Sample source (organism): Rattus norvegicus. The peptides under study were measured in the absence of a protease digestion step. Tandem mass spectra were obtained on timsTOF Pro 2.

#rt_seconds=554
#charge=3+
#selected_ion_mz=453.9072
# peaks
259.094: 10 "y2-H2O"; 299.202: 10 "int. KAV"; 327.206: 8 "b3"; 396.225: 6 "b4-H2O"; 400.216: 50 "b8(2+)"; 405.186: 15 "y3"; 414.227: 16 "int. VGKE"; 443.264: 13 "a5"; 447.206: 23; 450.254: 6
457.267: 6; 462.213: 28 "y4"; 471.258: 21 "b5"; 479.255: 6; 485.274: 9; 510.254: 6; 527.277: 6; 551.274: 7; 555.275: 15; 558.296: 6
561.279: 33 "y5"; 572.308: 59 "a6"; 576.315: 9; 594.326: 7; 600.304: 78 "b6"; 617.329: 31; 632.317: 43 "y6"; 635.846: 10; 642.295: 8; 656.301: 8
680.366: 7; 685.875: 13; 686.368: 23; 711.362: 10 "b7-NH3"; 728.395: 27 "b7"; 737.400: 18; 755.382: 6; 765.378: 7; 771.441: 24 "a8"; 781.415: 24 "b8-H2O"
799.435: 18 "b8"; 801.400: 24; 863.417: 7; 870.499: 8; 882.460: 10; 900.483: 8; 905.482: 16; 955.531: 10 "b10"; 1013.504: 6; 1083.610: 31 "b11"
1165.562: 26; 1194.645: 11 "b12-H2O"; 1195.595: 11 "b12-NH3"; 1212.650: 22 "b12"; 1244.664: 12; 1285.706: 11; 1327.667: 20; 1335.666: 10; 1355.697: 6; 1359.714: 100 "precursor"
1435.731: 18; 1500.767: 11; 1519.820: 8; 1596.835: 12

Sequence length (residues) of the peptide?
The peptide has 13 residues.

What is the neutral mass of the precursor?
M = (m/z − 1.00728) × 3 = 1358.700 Da.

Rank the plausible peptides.
RGLSGEKAVGKEE [99%]

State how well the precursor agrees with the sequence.
Calc. m/z 453.9124, error -11.5 ppm.

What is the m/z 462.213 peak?
The identity of the m/z 462.213 peak is y4: the last 4 residues (GKEE), charge 1+.

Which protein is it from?
Microtubule-associated protein 1A (Map1a, P34926), residues 928 to 940 (not unique: other genes encoding it, 2).

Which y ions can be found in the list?
y3, y4, y5 and y6.